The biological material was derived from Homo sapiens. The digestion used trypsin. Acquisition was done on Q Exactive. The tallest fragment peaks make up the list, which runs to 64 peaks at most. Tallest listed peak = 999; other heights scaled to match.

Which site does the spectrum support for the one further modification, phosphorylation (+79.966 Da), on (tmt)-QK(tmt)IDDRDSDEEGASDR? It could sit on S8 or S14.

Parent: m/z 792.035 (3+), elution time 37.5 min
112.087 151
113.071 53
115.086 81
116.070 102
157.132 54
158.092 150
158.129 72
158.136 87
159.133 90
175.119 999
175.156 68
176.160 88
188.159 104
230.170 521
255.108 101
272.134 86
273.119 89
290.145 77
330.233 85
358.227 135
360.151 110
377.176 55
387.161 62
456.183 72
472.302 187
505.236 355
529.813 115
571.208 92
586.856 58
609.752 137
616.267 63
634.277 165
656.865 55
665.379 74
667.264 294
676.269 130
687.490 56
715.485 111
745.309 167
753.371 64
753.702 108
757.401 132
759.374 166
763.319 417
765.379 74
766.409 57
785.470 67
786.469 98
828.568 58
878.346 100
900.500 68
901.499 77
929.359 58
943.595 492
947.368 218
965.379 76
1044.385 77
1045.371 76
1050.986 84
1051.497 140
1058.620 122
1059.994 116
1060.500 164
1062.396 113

Result: site S8, (tmt)-QK(tmt)IDDRDS(ph)DEEGASDR. On the basis of y5 at 505.236, y6 at 634.277 and y7 at 763.319, the site that fits is S8, not S14.

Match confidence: 0.99
Peak labels: 112.087 -> imm. R-NH3; 158.092 -> y1-NH3; 175.119 -> y1; 230.170 -> intact tag; 272.134 -> y2-H2O; 273.119 -> y2-NH3; 290.145 -> y2; 330.233 -> a1; 358.227 -> b1; 360.151 -> y3-NH3; 377.176 -> y3; 387.161 -> internal DDR; 472.302 -> b4^2; 505.236 -> y5; 529.813 -> b5^2; 609.752 -> y11-H3PO4^2; 616.267 -> y6-H2O; 634.277 -> y6; 656.865 -> b7-NH3^2; 665.379 -> b7^2; 667.264 -> y12-H3PO4^2; 687.490 -> a2; 715.485 -> b2; 745.309 -> y7-H2O; 757.401 -> b9-H3PO4^2; 759.374 -> parent-H3PO4^3; 763.319 -> y7; 828.568 -> b3; 878.346 -> y8; 943.595 -> b4; 947.368 -> y9-H3PO4; 1051.497 -> b15-H3PO4^2; 1058.620 -> b5; 1062.396 -> y10-H3PO4